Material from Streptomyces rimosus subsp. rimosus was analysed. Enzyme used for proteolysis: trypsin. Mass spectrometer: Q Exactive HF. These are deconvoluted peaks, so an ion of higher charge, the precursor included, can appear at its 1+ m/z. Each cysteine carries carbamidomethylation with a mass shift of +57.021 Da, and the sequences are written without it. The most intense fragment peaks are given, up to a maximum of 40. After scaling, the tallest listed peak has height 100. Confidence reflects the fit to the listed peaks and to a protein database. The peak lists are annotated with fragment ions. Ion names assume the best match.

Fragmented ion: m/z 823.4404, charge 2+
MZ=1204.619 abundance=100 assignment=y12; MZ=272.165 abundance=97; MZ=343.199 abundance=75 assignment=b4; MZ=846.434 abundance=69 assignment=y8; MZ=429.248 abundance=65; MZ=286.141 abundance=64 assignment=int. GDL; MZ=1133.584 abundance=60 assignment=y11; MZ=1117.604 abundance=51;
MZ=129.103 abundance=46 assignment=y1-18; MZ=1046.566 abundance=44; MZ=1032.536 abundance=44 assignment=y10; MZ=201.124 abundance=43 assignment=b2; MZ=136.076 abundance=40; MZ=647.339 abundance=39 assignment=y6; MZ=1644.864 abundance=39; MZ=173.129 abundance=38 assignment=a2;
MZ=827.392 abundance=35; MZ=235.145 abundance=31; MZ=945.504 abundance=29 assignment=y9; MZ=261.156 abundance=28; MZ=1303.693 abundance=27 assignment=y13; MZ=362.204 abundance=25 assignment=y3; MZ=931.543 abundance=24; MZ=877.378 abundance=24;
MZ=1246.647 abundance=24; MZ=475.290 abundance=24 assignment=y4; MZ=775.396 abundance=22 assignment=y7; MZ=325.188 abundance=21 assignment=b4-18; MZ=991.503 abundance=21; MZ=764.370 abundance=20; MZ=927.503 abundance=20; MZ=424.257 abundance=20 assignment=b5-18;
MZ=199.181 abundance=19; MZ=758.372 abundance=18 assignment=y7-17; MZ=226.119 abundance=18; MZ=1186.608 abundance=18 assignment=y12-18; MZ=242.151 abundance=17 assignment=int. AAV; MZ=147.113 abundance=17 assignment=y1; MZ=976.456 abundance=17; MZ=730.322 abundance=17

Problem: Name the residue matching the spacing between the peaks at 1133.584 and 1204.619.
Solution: Difference 71.035, in line with alanine (A) (residue mass 71.037).

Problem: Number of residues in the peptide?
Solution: Its length is 17 residues.

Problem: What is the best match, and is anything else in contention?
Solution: SIAAVATSVAQGDLSQK
Chance of being right: 0.99

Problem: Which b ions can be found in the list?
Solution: b2 and b4.

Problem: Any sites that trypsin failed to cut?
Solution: Zero missed sites.